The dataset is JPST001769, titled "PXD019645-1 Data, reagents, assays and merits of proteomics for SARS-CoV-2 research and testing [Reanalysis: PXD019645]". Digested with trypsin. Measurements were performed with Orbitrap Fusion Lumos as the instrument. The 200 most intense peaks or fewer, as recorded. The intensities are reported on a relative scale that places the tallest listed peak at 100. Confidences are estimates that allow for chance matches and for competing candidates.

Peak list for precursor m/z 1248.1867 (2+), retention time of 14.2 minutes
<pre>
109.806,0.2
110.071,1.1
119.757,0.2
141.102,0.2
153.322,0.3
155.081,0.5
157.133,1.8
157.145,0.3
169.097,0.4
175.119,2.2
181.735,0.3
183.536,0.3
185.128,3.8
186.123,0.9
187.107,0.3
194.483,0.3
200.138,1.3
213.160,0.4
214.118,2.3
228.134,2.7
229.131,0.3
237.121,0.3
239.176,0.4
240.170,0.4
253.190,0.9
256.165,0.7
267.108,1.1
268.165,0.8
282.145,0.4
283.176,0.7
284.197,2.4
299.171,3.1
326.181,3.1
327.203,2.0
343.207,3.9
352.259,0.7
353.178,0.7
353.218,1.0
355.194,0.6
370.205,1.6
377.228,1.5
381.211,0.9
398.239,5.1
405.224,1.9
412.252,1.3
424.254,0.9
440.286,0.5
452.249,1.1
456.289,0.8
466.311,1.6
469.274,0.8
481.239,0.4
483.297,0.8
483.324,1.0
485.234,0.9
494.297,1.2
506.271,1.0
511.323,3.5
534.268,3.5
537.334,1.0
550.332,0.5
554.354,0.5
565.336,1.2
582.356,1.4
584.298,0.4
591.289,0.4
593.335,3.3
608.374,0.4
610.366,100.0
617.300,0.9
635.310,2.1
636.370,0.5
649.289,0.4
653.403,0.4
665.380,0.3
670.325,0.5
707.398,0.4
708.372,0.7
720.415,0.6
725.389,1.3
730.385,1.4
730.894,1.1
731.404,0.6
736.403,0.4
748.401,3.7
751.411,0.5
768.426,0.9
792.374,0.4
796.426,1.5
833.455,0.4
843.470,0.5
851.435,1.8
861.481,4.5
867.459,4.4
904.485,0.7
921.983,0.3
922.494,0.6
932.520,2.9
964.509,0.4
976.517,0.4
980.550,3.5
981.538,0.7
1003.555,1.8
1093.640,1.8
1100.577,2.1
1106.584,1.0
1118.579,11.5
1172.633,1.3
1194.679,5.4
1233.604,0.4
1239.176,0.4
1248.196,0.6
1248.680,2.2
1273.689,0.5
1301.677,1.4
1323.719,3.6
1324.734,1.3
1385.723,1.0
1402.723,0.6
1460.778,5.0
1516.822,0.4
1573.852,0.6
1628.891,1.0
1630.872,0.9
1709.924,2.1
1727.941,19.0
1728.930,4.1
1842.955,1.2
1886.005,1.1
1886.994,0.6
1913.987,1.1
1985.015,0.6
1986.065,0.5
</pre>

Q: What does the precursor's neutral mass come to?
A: Using (m/z − 1.00728) × 2, the mass is 2494.359 Da.

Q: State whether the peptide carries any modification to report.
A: No modification to report.

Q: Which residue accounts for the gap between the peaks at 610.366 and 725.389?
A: With a residue mass of 115.027, aspartate (D) matches the gap of 115.023.

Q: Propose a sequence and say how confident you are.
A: ALVNLAADPGLHETLLAADPGLPAR
Assignment confidence: 0.99

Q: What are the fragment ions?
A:
- y6, 610.366
- y17, 1727.941
- y12, 1194.679
- b4, 398.239
- y14, 1460.778
- y9, 867.459
- y17 iso1, 1728.930
- y3, 343.207
- b2, 185.128
- y13, 1323.719
- y10, 980.550
- PGLHE internal, 534.268
- b5, 511.323
- y6-NH3, 593.335
- NLA internal, 299.171
- y3-NH3, 326.181
- NL internal, 228.134
- b3, 284.197
- VN internal, 214.118
- y1, 175.119
- y17-H2O, 1709.924
- PGLHET internal, 635.310
- LVN internal, 327.203
- PGLH internal, 405.224
- y11, 1093.640
- a2, 157.133
- NLAA internal, 370.205
- y8, 796.426
- b13, 1301.677
- b6, 582.356
- b12, 1172.633
- y7, 725.389
- NL-CO internal, 200.138
- b5-NH3, 494.297
- y18, 1842.955
- b6-NH3, 565.336
- b19, 1886.005
- y19, 1913.987
- HE internal, 267.108
- immonium H, 110.071
- a5, 483.324
- y22 2+, 1106.584
- b16, 1628.891
- b14-NH3, 1385.723
- b4-NH3, 381.211
- b8, 768.426
- y16, 1630.872
- VN-CO internal, 186.123
- PGL internal, 268.165
- y4, 456.289
- b10-H2O, 904.485
- y7-NH3, 708.372
- LAA internal, 256.165
- b10, 922.494
- y15, 1573.852
- y20, 1985.015
- b19 iso1, 1886.994
- b14, 1402.723
- LVNL internal, 440.286
- b7-NH3, 636.370
- a13, 1273.689
- PG internal, 155.081
- p-H2O 2+, 1239.176
- LHET internal, 481.239
- b7, 653.403
- LV internal, 213.160
- PA internal, 169.097
- y18 2+, 921.983
- y2-NH3, 229.131
- PA-CO internal, 141.102